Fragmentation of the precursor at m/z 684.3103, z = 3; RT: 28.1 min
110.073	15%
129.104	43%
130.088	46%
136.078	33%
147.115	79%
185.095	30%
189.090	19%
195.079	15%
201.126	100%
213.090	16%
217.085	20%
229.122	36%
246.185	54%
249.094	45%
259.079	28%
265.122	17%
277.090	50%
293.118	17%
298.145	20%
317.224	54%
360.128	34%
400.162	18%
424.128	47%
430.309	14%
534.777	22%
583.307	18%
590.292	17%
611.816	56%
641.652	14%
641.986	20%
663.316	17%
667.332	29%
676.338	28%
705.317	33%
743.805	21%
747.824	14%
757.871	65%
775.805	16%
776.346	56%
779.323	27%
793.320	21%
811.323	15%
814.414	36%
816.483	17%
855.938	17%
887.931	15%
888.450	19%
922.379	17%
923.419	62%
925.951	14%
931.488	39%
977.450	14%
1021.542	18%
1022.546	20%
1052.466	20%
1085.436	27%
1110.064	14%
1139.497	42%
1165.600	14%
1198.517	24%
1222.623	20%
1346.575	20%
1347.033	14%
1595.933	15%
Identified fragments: 147.115 -> y1 | 246.185 -> y2 | 317.224 -> y3 | 430.309 -> y4 | 931.488 -> y9 | 534.777 -> y10²⁺ | 1165.600 -> y11 | 583.307 -> y11²⁺ | 1222.623 -> y12 | 611.816 -> y12²⁺ | 676.338 -> y13²⁺ | 757.871 -> y14²⁺ | 814.414 -> y15²⁺ | 887.931 -> y16²⁺ | 277.090 -> b2 | 424.128 -> b3 | 775.805 -> b13²⁺ | 811.323 -> b14²⁺ | 129.104 -> y1-H2O | 130.088 -> y1-NH3 | 667.332 -> y13-H2O²⁺ | 855.938 -> y16-CH4SO²⁺ | 213.090 -> b2-CH4SO | 259.079 -> b2-H2O | 360.128 -> b3-CH4SO | 249.094 -> a2 | 265.122 -> internal YE-CO | 293.118 -> internal YE | 110.073 -> imm(H) | 136.078 -> imm(Y)
Top candidate: M(+15.99)EM(+15.99)LYEGPHDDEAAIAVK [99%]
Elemental formula: C87H135N21O32S2
Share of listed intensity explained: 53%
Cleavages seen: 13 of 17
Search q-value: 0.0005
Protein's organism: Drosophila melanogaster

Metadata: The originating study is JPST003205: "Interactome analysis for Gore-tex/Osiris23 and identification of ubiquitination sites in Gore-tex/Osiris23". Origin (species): Drosophila melanogaster. Sample conditions: strain: Schneider 2 (S2) cells; material: cultured cells; medium: Sf-900II serum-free medium. The enzyme used for digestion was trypsin.